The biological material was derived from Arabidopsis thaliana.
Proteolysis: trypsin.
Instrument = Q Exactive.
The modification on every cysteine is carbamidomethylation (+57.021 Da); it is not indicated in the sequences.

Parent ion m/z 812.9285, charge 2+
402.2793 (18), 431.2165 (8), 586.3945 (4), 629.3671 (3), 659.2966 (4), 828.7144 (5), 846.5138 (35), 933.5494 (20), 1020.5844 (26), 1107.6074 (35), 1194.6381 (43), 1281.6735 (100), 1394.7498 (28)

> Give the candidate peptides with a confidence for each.
* TEISSSSSPYAIALAK (prob. 99%)

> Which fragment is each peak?
586.3945 -> y6, 846.5138 -> y8 +PY, 933.5494 -> y9 +S, 1020.5844 -> y10 +S, 1107.6074 -> y11 +S, 1194.6381 -> y12 +S, 1281.6735 -> y13 +S, 1394.7498 -> y14 +I, 431.2165 -> b4, 629.3671 -> PYAIAL internal